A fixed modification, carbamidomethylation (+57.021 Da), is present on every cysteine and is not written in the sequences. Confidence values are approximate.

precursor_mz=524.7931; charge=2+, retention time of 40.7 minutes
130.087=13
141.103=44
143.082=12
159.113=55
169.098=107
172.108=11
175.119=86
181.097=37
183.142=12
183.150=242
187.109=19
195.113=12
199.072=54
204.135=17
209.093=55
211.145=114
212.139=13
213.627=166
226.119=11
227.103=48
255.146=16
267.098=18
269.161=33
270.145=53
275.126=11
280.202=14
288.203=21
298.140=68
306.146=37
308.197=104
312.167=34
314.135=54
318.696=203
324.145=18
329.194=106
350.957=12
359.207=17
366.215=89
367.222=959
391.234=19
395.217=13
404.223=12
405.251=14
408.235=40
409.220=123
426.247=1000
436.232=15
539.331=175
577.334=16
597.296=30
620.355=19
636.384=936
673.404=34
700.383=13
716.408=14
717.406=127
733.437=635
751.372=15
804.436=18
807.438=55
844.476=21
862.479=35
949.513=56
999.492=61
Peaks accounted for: 159.113 -> a2 | 169.098 -> b2-H2O | 175.119 -> y1 | 183.150 -> int. PL-CO | 187.109 -> b2 | 195.113 -> int. PP | 209.093 -> int. EP-H2O | 211.145 -> int. PL | 227.103 -> int. EP | 298.140 -> b3-H2O | 308.197 -> int. PPL | 312.167 -> y3-NH3 | 314.135 -> int. SEP | 318.696 -> y6^2+ | 329.194 -> y3 | 367.222 -> y7^2+ | 405.251 -> int. PPLP | 408.235 -> y4-H2O | 409.220 -> y4-NH3 | 426.247 -> y4 | 539.331 -> y5 | 636.384 -> y6 | 716.408 -> y7-NH3 | 733.437 -> y7 | 844.476 -> y8-H2O | 862.479 -> y8 | 949.513 -> y9
Leading candidate: VSEPPLPPGR (0.99)
Chemical formula: C47H77N13O14 | Calculated monoisotopic mass: 1047.5713 Da | Explained intensity: 82% | Backbone bonds with an ion: 8 of 9 | Observed mass: 1047.572 Da | Stretches of unproven order: P8-G9

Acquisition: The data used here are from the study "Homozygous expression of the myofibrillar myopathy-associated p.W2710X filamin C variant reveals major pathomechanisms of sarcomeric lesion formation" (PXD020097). This sample is of Mus musculus origin. Conditions of this sample: material: soleus muscle fiber sarcoplasm, laser-microdissected; extract: tryptic digest. Protease: trypsin. Acquisition instrument: Q Exactive.